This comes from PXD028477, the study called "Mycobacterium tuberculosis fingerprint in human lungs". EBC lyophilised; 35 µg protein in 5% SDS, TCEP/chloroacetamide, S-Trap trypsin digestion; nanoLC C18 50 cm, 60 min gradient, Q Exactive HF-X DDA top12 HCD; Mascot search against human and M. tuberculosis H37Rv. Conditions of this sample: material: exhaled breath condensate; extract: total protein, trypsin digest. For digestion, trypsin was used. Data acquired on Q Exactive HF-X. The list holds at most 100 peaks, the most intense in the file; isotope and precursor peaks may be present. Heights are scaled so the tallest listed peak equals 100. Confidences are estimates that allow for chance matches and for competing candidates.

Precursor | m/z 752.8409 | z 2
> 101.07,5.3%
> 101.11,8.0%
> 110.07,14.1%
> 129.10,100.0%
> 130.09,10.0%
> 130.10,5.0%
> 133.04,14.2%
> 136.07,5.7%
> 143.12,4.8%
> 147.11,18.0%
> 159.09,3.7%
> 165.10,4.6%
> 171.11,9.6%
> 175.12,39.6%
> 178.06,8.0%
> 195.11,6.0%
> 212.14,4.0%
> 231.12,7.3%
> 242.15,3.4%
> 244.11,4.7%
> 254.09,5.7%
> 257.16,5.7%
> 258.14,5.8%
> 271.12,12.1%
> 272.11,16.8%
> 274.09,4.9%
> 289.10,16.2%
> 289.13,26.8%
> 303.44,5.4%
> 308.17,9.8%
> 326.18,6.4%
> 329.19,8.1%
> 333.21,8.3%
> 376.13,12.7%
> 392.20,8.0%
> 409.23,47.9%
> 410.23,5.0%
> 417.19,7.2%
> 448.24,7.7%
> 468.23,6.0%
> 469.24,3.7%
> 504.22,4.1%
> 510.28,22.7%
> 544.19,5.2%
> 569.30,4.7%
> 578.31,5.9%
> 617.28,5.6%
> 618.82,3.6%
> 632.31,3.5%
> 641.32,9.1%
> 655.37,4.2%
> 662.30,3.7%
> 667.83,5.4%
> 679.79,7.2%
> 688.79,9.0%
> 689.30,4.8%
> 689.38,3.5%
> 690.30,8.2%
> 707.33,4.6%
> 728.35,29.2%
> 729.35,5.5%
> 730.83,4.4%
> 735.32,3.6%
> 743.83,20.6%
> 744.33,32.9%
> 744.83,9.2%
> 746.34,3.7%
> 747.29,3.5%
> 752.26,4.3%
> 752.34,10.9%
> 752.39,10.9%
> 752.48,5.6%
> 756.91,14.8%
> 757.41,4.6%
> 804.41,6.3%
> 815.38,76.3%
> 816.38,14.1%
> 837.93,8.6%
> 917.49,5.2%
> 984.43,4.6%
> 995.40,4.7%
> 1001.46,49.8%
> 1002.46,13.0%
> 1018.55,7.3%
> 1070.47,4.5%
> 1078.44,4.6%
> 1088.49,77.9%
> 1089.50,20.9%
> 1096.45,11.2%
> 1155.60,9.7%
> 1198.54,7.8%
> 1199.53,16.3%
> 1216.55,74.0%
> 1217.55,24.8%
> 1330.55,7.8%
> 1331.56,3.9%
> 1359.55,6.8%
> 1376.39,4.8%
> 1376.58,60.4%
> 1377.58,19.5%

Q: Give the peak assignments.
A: 101.07 [Q immonium], 101.11 [a1], 110.07 [H immonium], 133.04 [C(cam) immonium], 159.09 [W immonium], 175.12 [y1], 271.12 [b2-H2O], 272.11 [b2-NH3], 289.10 [internal C[Carbamidomethyl]Q], 289.13 [b2], 376.13 [internal C[Carbamidomethyl]QS], 392.20 [y3-NH3], 409.23 [y3], 410.23 [y3 M+1], 417.19 [b3], 504.22 [b4], 510.28 [y4], 641.32 [y5], 662.30 [a5], 679.79 [y11-H2O++], 688.79 [y11++], 689.30 [y11++ M+1], 690.30 [b5], 728.35 [y6], 729.35 [y6 M+1], 743.83 [p-H2O++], 744.33 [p-NH3++], 744.83 [p-NH3++ M+1], 815.38 [y7], 816.38 [y7 M+1], 984.43 [y8-NH3], 995.40 [b8], 1001.46 [y8], 1002.46 [y8 M+1], 1070.47 [y9-H2O], 1078.44 [b9-H2O], 1088.49 [y9], 1089.50 [y9 M+1], 1096.45 [b9], 1198.54 [y10-H2O], 1199.53 [y10-NH3], 1216.55 [y10], 1217.55 [y10 M+1], 1330.55 [b11], 1331.56 [b11 M+1], 1359.55 [y11-NH3], 1376.58 [y11], 1377.58 [y11 M+1]

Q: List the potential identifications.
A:
1) KC[Carbamidomethyl]QSWSSMTPHR, 0.99

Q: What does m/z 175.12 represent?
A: m/z 175.12 = y1; the last residue (R), charge 1+.